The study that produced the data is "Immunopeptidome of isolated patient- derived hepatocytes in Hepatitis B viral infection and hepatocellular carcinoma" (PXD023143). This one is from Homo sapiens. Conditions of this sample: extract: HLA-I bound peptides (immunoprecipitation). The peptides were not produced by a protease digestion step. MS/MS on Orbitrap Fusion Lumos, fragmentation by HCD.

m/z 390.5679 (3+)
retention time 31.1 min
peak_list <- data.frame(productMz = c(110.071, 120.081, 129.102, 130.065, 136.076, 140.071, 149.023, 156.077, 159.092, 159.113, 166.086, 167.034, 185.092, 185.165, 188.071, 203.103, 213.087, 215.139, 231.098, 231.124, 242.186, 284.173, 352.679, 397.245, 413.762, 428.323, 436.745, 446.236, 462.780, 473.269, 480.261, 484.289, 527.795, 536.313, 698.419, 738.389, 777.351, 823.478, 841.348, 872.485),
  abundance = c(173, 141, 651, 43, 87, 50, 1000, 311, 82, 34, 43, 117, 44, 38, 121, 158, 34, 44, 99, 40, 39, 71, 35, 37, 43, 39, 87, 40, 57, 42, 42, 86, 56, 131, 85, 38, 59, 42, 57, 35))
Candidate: TEIKTITVKH
Posterior probability: 0.99
Runners-up: none
PTMs: none | Molecular formula: C52H92N14O16 | Calculated monoisotopic mass: 1168.6816 Da | Mass error: +0.3 ppm | Explained intensity: 24% | Bonds covered: 6 of 9 | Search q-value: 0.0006 | Protein match: 2-aminomuconic semialdehyde dehydrogenase (ALDH8A1, Q9H2A2) | Position in protein: 478-487 | Observed mass: 1168.682 Da | Stretches of unproven order: T1-E2, T5-I6, T7-V8
Peak identities: 156.077 y1; 110.071 imm. H; 203.103 a2; 231.098 b2; 484.289 y4; 698.419 y6; 284.173 y2; 413.762 y7++; 213.087 b2-H2O